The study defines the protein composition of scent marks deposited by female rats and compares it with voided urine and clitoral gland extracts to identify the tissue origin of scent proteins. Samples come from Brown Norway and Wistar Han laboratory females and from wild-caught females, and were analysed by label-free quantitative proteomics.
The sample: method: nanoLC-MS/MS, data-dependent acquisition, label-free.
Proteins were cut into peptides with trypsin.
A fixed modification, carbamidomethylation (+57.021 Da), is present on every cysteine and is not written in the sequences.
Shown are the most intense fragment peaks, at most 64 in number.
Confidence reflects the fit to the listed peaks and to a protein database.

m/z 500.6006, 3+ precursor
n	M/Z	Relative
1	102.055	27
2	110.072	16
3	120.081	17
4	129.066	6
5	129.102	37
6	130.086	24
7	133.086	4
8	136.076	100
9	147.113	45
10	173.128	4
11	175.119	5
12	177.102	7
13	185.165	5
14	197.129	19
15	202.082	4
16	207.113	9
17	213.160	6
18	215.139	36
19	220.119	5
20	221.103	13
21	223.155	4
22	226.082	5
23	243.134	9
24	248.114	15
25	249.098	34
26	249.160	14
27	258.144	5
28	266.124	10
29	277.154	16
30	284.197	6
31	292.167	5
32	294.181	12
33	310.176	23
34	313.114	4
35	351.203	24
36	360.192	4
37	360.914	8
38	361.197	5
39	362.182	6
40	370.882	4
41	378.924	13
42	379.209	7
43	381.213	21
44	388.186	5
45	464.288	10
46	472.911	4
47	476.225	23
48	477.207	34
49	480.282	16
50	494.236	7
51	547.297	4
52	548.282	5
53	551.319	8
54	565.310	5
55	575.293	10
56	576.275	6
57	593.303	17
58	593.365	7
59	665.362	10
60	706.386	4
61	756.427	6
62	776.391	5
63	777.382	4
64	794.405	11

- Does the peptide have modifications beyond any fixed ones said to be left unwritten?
  No, none to report.

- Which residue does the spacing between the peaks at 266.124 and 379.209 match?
  The observed gap, 113.085, agrees with the residue mass of leucine or isoleucine (L/I), 113.084.

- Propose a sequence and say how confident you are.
  QHIDVLENSLGFK (confidence 0.99)

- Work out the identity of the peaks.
  102.055 -> imm(E) | 110.072 -> imm(H) | 120.081 -> imm(F) | 129.102 -> y_1-H2O | 130.086 -> y_1-NH3 | 147.113 -> y_1 | 185.165 -> int(VL-CO) | 202.082 -> int(NS) | 213.160 -> int(VL) | 215.139 -> int(LE-CO) | 243.134 -> int(LE) | 248.114 -> b_2-H2O | 249.098 -> b_2-NH3 | 258.144 -> int(SLG) | 266.124 -> b_2 | 277.154 -> y_2-NH3 | 294.181 -> y_2 | 351.203 -> y_3 | 361.197 -> b_3-H2O | 362.182 -> b_3-NH3 | 379.209 -> b_3 | 464.288 -> y_4 | 476.225 -> b_4-H2O | 477.207 -> b_4-NH3 | 494.236 -> b_4 | 551.319 -> y_5 | 565.310 -> a_5 | 575.293 -> b_10^2 | 576.275 -> b_5-NH3 | 593.303 -> b_5 | 665.362 -> y_6 | 706.386 -> b_6 | 776.391 -> y_7-H2O | 777.382 -> y_7-NH3 | 794.405 -> y_7